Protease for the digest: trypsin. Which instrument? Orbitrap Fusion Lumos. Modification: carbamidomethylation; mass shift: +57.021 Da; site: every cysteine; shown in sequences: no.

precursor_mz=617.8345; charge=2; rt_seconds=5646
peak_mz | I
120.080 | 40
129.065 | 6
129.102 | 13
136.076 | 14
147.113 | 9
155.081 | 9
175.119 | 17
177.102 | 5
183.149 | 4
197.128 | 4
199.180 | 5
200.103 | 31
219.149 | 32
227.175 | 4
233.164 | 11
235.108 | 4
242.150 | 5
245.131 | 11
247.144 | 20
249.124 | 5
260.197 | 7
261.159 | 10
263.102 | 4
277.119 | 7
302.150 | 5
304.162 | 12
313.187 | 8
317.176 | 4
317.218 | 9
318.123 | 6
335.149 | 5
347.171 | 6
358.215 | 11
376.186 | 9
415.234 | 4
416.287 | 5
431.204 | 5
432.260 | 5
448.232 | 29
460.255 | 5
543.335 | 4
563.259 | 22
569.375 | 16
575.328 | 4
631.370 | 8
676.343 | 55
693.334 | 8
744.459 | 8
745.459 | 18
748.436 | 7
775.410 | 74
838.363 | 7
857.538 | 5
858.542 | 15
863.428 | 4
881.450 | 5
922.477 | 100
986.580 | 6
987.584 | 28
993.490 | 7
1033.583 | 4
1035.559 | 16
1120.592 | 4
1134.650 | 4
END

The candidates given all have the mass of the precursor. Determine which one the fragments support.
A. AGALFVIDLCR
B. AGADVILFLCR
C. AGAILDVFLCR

Choice A (AGALFVIDLCR). b and y ion matches: 12 for A, 6 for B and 8 for C.

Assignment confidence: 0.99
Peak annotations:
| m/z | ion |
|---|---|
| 175.119 | y1 |
| 335.149 | y2 |
| 448.232 | y3 |
| 563.259 | y4 |
| 676.343 | y5 |
| 775.410 | y6 |
| 922.477 | y7 |
| 1035.559 | y8 |
| 129.065 | b2 |
| 200.103 | b3 |
| 313.187 | b4 |
| 460.255 | b5 |
| 318.123 | y2-17 |
| 431.204 | y3-17 |
| 432.260 | a5 |
| 219.149 | int FV-28 |
| 233.164 | int LF-28 |
| 242.150 | int GAL |
| 247.144 | int FV |
| 261.159 | int LF |
| 120.080 | imm(F) |